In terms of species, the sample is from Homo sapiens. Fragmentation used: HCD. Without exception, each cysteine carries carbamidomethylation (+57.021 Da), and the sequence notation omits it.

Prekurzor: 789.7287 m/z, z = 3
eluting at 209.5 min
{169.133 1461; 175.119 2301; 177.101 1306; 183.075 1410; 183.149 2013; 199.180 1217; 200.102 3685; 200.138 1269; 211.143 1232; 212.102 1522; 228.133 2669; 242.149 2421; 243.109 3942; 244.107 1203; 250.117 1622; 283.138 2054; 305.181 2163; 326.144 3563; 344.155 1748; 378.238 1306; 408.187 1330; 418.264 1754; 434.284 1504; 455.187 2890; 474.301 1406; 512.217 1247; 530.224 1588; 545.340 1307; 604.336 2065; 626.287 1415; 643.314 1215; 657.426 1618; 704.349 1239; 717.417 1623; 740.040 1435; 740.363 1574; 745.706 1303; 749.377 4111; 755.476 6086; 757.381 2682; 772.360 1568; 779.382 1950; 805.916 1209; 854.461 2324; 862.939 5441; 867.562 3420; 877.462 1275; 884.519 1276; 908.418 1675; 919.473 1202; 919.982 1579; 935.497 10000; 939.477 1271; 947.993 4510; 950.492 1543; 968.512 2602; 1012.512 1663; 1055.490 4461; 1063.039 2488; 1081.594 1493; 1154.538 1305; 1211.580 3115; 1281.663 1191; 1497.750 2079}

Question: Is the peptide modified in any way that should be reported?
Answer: Yes, the peptide is modified: carbamylation on the N-terminus.

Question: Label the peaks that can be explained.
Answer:
305.181: y3
418.264: y4
604.336: y6
717.417: y7
854.461: y8
968.512: y9
1081.594: y10
1281.663: y12
1497.750: y14
749.377: y14++
805.916: y15++
862.939: y16++
919.473: y17++
947.993: y18++
1012.512: y19++
1063.039: y20++
243.109: b2
344.155: b3
530.224: b5
950.492: y9-H2O
740.363: y14-H2O++
939.477: y18-NH3++
326.144: b3-H2O
455.187: b4-H2O
200.138: int(IN-CO)
228.133: int(IN)
919.982: y17++ isotope

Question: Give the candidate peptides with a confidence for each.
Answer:
1) (+43.01)-AQTEGINISEEALNHLGEIGTK (confidence 0.99)